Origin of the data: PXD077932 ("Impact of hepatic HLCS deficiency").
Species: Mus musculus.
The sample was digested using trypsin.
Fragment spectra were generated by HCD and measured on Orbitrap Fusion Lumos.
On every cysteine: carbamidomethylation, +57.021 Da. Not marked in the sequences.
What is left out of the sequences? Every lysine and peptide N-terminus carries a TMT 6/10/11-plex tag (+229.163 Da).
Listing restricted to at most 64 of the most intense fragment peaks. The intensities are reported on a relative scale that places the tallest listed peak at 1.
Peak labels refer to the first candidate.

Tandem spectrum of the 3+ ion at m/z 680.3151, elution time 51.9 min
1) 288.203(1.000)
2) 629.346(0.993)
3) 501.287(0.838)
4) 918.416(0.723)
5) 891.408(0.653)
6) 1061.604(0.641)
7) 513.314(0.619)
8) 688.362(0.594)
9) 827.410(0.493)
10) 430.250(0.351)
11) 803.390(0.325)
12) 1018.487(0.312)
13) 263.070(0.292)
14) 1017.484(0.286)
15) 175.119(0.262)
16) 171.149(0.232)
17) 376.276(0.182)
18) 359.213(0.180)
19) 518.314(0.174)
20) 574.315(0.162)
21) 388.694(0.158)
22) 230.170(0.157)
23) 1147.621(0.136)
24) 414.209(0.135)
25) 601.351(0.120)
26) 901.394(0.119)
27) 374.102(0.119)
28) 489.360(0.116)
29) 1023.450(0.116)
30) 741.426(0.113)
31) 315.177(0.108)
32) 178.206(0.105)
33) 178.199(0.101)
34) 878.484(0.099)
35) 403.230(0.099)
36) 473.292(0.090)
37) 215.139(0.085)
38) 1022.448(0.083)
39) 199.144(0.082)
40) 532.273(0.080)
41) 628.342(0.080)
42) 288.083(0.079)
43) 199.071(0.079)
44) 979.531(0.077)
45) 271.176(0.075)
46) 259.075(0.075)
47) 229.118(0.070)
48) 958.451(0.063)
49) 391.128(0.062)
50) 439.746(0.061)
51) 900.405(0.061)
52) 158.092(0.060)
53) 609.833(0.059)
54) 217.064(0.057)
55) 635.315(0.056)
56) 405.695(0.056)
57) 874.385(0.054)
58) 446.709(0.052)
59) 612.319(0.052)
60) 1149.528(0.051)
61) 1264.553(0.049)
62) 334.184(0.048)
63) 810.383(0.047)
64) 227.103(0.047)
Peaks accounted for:
| m/z | ion |
|---|---|
| 175.119 | y1 |
| 288.203 | y2 |
| 403.230 | y3 |
| 532.273 | y4 |
| 688.362 | y6 |
| 803.390 | y7 |
| 918.416 | y8 |
| 1017.484 | y9 |
| 359.213 | b1 |
| 430.250 | b2 |
| 501.287 | b3 |
| 629.346 | b4 |
| 891.408 | b6 |
| 1022.448 | b7 |
| 158.092 | y1-NH3 |
| 271.176 | y2-NH3 |
| 900.405 | y8-H2O |
| 901.394 | y8-NH3 |
| 612.319 | b4-NH3 |
| 827.410 | b6-CH4SO |
| 874.385 | b6-NH3 |
| 958.451 | b7-CH4SO |
| 473.292 | a3 |
| 601.351 | a4 |
| 229.118 | int VE |
| 263.070 | int M[Oxidation]D |
| 288.083 | int N[Deamidated]DG |
| 391.128 | int QM[Oxidation]D |
| 230.170 | whole tag |
| 1018.487 | y9 isotope |
Peptide: EAAQM[Oxidation]DMVN[Deamidated]DGVEDLR [0.99]
Formula: C79[13C]4H136N21[15N]O33S2
Mass error: +2.4 ppm
Intensity explained: 66%
Protein's organism: Mus musculus
Measured neutral mass: 2037.923 Da